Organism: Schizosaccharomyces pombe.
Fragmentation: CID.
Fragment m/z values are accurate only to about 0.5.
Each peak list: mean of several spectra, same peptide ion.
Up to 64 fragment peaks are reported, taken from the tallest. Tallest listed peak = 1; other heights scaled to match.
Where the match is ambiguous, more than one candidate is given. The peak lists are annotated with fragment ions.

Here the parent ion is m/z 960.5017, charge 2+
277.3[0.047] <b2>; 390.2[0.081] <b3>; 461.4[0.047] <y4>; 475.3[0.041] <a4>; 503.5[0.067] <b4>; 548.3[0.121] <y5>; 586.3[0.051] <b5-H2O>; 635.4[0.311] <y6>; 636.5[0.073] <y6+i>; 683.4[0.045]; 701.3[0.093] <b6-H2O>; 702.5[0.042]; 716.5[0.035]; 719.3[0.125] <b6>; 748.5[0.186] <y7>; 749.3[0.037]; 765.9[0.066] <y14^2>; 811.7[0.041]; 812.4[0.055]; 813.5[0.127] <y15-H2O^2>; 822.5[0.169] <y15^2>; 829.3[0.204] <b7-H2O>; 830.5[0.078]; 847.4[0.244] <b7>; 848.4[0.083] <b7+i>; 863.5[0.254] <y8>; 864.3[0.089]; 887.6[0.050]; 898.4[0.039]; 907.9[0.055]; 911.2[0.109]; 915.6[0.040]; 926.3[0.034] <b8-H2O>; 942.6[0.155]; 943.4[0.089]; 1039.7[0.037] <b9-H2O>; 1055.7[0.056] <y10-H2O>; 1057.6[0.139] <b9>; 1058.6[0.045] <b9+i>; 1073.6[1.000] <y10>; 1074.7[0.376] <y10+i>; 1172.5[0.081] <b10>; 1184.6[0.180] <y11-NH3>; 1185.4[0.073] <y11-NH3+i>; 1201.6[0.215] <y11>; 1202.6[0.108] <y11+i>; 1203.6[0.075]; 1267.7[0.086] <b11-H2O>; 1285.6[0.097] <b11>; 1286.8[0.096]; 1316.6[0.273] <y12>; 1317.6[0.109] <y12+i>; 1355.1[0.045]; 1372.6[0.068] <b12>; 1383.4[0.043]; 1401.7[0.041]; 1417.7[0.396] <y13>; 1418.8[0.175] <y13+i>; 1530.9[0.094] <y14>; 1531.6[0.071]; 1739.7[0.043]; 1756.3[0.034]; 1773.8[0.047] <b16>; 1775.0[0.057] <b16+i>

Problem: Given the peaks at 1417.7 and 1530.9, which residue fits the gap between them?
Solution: Gap of 113.2 observed, consistent with residue mass 113.1 for leucine or isoleucine (L/I).

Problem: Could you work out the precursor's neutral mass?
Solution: Applying (m/z − 1.00728) × 2 yields 1918.989 Da.

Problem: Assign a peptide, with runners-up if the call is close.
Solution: FELLTDQPIDLSSSNIK [99%]